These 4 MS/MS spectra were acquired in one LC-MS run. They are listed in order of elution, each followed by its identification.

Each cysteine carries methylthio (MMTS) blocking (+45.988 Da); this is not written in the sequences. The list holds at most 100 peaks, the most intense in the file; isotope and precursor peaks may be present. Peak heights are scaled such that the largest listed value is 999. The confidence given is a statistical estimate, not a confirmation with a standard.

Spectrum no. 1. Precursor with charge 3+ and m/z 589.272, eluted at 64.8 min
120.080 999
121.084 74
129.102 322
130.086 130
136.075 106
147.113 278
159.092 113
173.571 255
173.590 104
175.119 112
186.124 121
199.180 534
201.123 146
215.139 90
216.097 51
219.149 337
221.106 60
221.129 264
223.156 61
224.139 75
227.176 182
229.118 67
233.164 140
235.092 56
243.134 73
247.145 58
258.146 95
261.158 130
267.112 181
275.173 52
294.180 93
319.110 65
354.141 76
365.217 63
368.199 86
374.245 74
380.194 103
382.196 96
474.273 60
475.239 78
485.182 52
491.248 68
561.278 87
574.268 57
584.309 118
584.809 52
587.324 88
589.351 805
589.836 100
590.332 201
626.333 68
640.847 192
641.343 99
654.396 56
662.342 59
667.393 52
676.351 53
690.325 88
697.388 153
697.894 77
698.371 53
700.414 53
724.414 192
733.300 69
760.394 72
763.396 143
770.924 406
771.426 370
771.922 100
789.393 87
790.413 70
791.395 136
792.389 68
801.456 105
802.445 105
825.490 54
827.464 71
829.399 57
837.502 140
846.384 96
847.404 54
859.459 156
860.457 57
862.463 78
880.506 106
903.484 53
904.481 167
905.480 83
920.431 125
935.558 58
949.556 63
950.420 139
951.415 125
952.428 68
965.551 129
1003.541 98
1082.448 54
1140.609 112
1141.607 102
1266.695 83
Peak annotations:
y1: 147.113
y2: 261.158
y4: 561.278
y5: 690.325
y6: 789.393
y7: 920.431
b6: 733.300
b7: 846.384
y1-H2O: 129.102
y1-NH3: 130.086
y9-NH3++: 574.268
a2: 221.129
int TDH: 354.141
int MLMV: 475.239
int TDHM: 485.182
immonium F: 120.080
immonium W: 159.092
immonium F M+1: 121.084
Top candidate: TFTDHMLMVEWNNK [confident, 99%]
Matched intensity: 24% | Backbone bonds with an ion: 7 of 13

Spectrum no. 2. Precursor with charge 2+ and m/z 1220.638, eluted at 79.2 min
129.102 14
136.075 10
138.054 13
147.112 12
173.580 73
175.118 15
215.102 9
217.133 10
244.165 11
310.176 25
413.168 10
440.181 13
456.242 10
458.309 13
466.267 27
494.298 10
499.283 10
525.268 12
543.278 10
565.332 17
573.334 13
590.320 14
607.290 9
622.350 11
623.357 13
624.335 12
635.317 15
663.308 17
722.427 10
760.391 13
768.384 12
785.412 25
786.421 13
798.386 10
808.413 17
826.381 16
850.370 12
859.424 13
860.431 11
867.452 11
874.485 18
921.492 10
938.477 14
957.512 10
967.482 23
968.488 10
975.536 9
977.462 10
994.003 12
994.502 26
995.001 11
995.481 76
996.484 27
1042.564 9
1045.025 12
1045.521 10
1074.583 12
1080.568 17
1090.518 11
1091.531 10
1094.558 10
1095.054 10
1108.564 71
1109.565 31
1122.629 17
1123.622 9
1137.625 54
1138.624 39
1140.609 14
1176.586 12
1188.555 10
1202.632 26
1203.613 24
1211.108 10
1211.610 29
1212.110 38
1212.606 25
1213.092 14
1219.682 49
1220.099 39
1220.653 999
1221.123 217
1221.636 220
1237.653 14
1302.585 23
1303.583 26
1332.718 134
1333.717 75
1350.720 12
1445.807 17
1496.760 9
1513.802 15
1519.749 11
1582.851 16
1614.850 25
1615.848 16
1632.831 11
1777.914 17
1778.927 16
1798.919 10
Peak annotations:
y1: 147.112
y2: 310.176
y4: 466.267
y5: 565.332
y7: 808.413
y8: 921.492
y13: 1332.718
y14: 1445.807
y15: 1582.851
y17: 1798.919
b2: 215.102
b4: 456.242
b5: 543.278
b9: 995.481
b10: 1108.564
b15: 1519.749
b15++: 760.391
b16: 1632.831
b18++: 938.477
y1-H2O: 129.102
b5-H2O: 525.268
b6-H2O: 624.335
b9-H2O: 977.462
b16-H2O: 1614.850
a9: 967.482
a10: 1080.568
parent-H2O++: 1211.610
immonium Y: 136.075
a9 M+1: 968.488
b9 M+1: 996.484
b10 M+1: 1109.565
parent-H2O++ M+1: 1212.110
parent-H2O++ M+2: 1212.606
y13 M+1: 1333.717
b16-H2O M+1: 1615.848
Top candidate: DVLQSVSEHIPATAALNEVGVYK [confident, 99%]
Matched intensity: 26% | Backbone bonds with an ion: 13 of 22

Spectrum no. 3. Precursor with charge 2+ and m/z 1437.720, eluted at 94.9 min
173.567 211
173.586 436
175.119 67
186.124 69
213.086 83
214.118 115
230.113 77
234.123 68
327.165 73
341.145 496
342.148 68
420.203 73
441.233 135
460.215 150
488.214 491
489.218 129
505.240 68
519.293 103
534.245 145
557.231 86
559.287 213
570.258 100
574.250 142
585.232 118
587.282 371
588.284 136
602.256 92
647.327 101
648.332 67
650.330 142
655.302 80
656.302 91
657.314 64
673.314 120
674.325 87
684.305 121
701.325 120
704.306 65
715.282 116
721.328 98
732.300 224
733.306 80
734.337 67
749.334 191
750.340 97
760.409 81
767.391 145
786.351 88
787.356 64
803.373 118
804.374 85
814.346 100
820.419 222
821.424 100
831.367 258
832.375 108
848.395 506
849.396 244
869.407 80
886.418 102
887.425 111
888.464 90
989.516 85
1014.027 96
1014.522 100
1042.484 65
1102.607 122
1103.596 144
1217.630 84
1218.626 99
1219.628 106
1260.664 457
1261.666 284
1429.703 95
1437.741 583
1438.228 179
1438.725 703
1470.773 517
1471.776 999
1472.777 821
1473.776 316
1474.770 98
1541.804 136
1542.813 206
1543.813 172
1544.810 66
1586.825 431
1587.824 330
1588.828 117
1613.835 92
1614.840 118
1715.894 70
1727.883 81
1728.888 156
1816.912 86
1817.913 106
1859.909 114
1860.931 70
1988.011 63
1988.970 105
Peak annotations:
y4: 519.293
y5: 650.330
y11: 1260.664
y14: 1586.825
y15: 1715.894
y16: 1816.912
y18++: 1014.027
b5: 602.256
b6: 749.334
b7: 848.395
y13-H2O: 1471.776
b5-NH3: 585.232
b6-NH3: 732.300
b7-NH3: 831.367
a2: 234.123
a6: 721.328
int PTQ: 327.165
int PDQ: 341.145
int PITE: 441.233
int FPDQ: 488.214
int PDQFV: 587.282
int PDQ M+1: 342.148
int FPDQ M+1: 489.218
int PDQFV M+1: 588.284
b6-NH3 M+1: 733.306
b6 M+1: 750.340
b7-NH3 M+1: 832.375
b7 M+1: 849.396
y18++ M+1: 1014.522
y11 M+1: 1261.666
y13-H2O M+1: 1472.777
y13-H2O M+2: 1473.776
y13-H2O M+3: 1474.770
y14 M+1: 1587.824
y14 M+2: 1588.828
y16 M+1: 1817.913
Top candidate: NFPDQFVPITEPTQPETIAVMSWVK [confident, 99%]
Matched intensity: 50% | Backbone bonds with an ion: 9 of 24

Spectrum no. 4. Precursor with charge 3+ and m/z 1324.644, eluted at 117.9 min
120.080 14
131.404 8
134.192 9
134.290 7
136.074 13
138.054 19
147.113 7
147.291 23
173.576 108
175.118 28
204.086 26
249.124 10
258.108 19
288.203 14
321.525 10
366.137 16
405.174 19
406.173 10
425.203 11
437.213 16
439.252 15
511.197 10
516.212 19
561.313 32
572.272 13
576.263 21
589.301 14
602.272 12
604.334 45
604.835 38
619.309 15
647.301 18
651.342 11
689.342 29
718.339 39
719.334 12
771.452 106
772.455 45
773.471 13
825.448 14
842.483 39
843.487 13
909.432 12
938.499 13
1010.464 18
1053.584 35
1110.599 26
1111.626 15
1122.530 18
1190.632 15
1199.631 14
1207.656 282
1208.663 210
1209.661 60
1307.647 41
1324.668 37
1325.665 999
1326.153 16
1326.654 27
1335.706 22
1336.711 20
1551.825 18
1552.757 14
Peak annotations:
y1: 175.118
y2: 288.203
y4: 561.313
y6: 771.452
y7: 842.483
y9: 1053.584
y10: 1110.599
y11: 1207.656
y11++: 604.334
y12: 1335.706
b5: 647.301
b6: 718.339
y7-NH3: 825.448
y11-NH3: 1190.632
b4-H2O: 516.212
a2: 249.124
a5: 619.309
int EQ: 258.108
int FEQ: 405.174
int PGPNA: 437.213
int PILD: 439.252
immonium F: 120.080
immonium Y: 136.074
y11++ M+1: 604.835
y6 M+1: 772.455
y7 M+1: 843.487
y11 M+1: 1208.663
y11 M+2: 1209.661
y12 M+1: 1336.711
Top candidate: EFEQLAPILDGFSLMTYDYSTSQQPGPNAPLSWIR [probable, 90%]
Matched intensity: 43% | Backbone bonds with an ion: 11 of 34

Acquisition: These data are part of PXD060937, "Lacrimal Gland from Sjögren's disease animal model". The sample was taken from Mus musculus. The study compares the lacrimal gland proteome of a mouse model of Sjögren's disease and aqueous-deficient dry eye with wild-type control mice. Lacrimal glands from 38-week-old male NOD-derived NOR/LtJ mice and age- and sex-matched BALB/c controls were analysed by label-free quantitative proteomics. Sample details: material: lacrimal gland; strain: BALB/c; health: healthy control; time: 38 weeks of age; extract: urea lysate, S-Trap tryptic digest. Protease for the digest: trypsin. MS/MS on Orbitrap Fusion ETD, fragmentation by HCD.